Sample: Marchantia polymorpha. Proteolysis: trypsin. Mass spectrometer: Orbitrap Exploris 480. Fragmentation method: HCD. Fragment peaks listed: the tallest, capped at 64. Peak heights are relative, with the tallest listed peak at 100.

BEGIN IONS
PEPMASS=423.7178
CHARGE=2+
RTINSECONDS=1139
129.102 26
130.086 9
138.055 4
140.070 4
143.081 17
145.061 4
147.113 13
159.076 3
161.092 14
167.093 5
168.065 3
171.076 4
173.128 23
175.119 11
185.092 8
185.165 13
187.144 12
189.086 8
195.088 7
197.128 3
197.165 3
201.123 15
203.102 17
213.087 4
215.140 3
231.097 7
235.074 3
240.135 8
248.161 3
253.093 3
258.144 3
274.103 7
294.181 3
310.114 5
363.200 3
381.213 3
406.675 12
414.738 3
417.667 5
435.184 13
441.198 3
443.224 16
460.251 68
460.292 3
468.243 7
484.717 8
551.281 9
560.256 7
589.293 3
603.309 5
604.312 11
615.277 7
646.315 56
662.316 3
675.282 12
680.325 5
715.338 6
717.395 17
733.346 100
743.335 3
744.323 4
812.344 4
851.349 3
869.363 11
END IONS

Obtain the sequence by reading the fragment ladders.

The uncharged mass of the precursor at m/z 423.7178 (2+) is 845.421 Da.

Take water plus a proton (19.018) as the start and read the y series from the C-terminus:
y1 175.119: +156.101 = R
y3 363.200: +188.081 = a mass that would fit G + M, or S + T
y4 460.251: +97.051 = P
y5 589.293: +129.042 = E
y6 646.315: +57.022 = G
y7 733.346: +87.031 = S
Mass difference, last y ion to MH+: 113.08 = L/I

Starting from a proton (1.007), the b series reads from the N-terminus:
b2 201.123: +200.116 = a mass that would fit L/I + S, or T + V
b3 258.144: +57.021 = G

Putting the steps together: LSGEP(188.081 Da)R. This is not a full sequence. I and L are not distinguished.

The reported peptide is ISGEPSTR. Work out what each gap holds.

188.081 = ST (calculated 188.080)
Whole peptide: calculated 845.424 Da, measured 845.421.

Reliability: near certain
Peak assignments: 733.346 y(7), 460.251 y(4), 646.315 y(6), 173.128 a(2), 443.224 y(4)-NH3, 201.123 b(2), 161.092 ST-CO internal, 175.119 y(1), 185.092 PS internal, 189.086 ST internal, 240.135 b(3)-H2O, 274.103 SGE internal, 715.338 y(7)-H2O, 145.061 SG internal, 171.076 ST-H2O internal, 258.144 b(3), 589.293 y(5), 363.200 y(3)